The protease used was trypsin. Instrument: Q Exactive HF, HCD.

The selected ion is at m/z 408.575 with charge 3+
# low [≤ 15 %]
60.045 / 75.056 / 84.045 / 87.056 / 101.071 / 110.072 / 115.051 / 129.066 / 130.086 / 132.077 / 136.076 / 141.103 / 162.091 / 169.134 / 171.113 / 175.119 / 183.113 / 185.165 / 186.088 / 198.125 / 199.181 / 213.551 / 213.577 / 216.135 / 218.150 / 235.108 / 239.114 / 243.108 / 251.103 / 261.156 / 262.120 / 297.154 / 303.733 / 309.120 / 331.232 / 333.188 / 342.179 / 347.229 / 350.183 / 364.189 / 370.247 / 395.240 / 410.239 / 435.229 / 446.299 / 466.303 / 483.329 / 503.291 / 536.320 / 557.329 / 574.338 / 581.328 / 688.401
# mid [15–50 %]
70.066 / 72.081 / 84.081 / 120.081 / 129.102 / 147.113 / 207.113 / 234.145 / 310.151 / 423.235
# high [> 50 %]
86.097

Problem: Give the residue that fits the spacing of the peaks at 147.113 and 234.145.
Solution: Difference 87.032, in line with serine (S) (residue mass 87.032).

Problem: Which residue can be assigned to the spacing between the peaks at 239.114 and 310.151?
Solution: Gap 71.037: alanine (A), residue mass 71.037.

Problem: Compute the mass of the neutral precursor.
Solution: The expression (m/z − 1.00728) × 3 evaluates to 1222.703 Da.

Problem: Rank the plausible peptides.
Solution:
#1 THAILGGQVLSK [99%]

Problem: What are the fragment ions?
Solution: 86.097 imm. L/I; 310.151 b3; 147.113 y1; 234.145 y2; 72.081 imm. V; 423.235 b4; 129.102 y1-H2O; 84.081 imm. K-NH3; 239.114 b2; 347.229 y3; 84.045 imm. Q-NH3; 130.086 y1-NH3; 101.071 imm. Q; 446.299 y4; 395.240 a4; 115.051 internal GG; 87.056 internal GG-CO; 243.108 internal GGQ; 60.045 imm. S; 186.088 internal GQ; 688.401 y7; 216.135 y2-H2O; 110.072 imm. H; 536.320 b5; 557.329 y5-NH3; 342.179 internal GGQV; 171.113 internal LG

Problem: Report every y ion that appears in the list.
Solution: y1, y2, y3, y4 and y7.

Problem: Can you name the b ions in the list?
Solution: b2, b3, b4 and b5.